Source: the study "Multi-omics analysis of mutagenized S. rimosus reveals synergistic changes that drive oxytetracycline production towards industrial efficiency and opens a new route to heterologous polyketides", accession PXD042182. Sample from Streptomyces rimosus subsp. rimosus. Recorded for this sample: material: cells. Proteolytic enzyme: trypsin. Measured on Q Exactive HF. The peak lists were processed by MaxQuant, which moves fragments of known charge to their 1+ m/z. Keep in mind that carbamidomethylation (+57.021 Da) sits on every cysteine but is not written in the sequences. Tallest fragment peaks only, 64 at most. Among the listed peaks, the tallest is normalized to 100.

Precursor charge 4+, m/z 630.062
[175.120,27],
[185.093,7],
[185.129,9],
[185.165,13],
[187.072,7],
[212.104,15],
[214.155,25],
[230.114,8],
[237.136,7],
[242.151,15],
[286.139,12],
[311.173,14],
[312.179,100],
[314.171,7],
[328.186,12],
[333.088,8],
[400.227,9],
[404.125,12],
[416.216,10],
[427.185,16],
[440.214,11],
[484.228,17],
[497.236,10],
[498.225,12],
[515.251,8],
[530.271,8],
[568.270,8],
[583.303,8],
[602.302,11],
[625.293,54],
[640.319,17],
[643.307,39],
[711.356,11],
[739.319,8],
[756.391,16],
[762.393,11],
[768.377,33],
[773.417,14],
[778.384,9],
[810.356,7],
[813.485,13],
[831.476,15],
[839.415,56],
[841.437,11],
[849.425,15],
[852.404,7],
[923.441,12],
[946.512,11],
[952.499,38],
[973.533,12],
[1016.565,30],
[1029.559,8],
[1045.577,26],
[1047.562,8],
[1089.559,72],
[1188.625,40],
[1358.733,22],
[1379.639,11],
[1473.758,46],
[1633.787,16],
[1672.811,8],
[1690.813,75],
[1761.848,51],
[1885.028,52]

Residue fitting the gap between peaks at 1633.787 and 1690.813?
Observed 57.026, residue mass 57.021, matched to glycine (G).

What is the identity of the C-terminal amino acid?
Arginine (R)

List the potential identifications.
QTVDAAGLAGCDAVVHLAGAGVGDHR
Conf.: 99%

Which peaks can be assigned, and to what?
175.120: y1, 185.129: int LA, 187.072: int DA, 212.104: b2-H2O, 230.114: b2, 237.136: int VH, 242.151: int AGL, 286.139: int VDA, 311.173: b3-H2O, 312.179: y2, 333.088: int GCD, 404.125: int AGCD, 427.185: b4-NH3, 484.228: y4, 497.236: b5-H2O, 498.225: b5-NH3, 515.251: b5, 568.270: b6-H2O, 583.303: y5, 625.293: b7-H2O, 640.319: y6, 643.307: b7, 711.356: y7, 756.391: b8, 768.377: y8, 839.415: y9, 952.499: y10, 1089.559: y11, 1188.625: y12, 1358.733: y14, 1473.758: y15, 1633.787: y16, 1672.811: y17-H2O, 1690.813: y17, 1761.848: y18

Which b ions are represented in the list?
b2, b5, b7 and b8.

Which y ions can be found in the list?
y1, y2, y4, y5, y6, y7, y8, y9, y10, y11, y12, y14, y15, y16, y17 and y18.

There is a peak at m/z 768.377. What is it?
Ion: y8. m/z: 768.377. Corresponds to the last 8 residues (GAGVGDHR), charge 1+.